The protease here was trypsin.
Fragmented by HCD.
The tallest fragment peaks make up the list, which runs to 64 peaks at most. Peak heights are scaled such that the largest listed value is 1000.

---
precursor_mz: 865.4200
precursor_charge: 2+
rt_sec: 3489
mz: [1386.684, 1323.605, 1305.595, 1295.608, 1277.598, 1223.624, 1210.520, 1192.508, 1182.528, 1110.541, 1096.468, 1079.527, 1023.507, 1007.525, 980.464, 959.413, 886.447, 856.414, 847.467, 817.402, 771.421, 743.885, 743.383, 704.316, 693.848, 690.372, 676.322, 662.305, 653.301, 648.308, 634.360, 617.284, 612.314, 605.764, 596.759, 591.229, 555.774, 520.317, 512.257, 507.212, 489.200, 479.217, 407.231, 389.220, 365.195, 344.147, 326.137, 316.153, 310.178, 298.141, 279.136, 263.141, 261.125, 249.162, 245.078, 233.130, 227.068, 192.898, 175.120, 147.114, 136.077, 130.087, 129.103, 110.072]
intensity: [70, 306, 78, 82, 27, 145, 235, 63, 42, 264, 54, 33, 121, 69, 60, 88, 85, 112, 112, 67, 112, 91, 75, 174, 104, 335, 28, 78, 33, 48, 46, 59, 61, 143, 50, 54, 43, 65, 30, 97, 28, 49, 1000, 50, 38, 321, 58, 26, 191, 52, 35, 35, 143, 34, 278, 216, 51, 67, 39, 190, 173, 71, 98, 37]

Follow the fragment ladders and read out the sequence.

The precursor at m/z 865.4200, charge 2+, has a neutral mass of 1728.825 Da.

y ladder as read from the C-terminus, with water plus a proton (19.018) as the base:
y1 147.114: +128.096 = K
y2 310.178: +163.064 = Y
y3 407.231: +97.053 = P
y4 520.317: +113.086 = L/I
y5 634.360: +114.043 = N
y6 771.421: +137.061 = H
y7 886.447: +115.026 = D
y8 1023.507: +137.060 = H
y9 1110.541: +87.034 = S
y10 1223.624: +113.083 = L/I
y11 1386.684: +163.060 = Y
Last y ion to whole peptide (MH+): 343.15 = a stretch of undetermined residues

b fragments, read from the N-terminus, starting with one proton (1.007):
b2 245.078: +244.071 = a gap that could be D + E, or M(+15.99) + P
b3 344.147: +99.069 = V
b4 507.212: +163.065 = Y
b(n) 959.413: +452.201 = a stretch of undetermined residues
b(n) 1096.468: +137.055 = H
b(n) 1210.520: +114.052 = N
b(n) 1323.605: +113.085 = L/I
From: last b ion; to: whole peptide (MH+ - H2O); difference: 388.22 = a stretch of undetermined residues

Partial sequence: <244.071>VYLSHDHNLPYK. Mass does not tell L from I, so L stands for either.

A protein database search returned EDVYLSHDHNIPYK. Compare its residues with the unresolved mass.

ED weighs 244.070, for the gap of 244.071.
Peptide mass: 1728.811 Da (calculated).

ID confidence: 0.99
Assignments:
ion	m/z
y3	407.231
b3	344.147
b11	1323.605
b2	245.078
y9	1110.541
b10	1210.520
int PY-CO	233.130
y2	310.178
y1	147.114
immonium Y	136.077
y10	1223.624
int PY	261.125
b10++	605.764
y8	1023.507
y6	771.421
p-H2O++	856.414
y11++	693.848
y1-H2O	129.103
b4	507.212
y12++ M+1	743.885
b8	959.413
y7	886.447
a11	1295.608
b11++	662.305
b11-H2O	1305.595
y12++	743.383
y1-NH3	130.087
y11	1386.684
y4	520.317
b10-H2O	1192.508
y10++	612.314
b3-H2O	326.137
b9	1096.468
b2-H2O	227.068
y3-H2O	389.220
b10-H2O++	596.759
a4	479.217
y5	634.360
y9++	555.774
a10	1182.528
int HNI	365.195
immonium H	110.072
int VY	263.141
b11-H2O++	653.301
y8++	512.257
b4-H2O	489.200
a3	316.153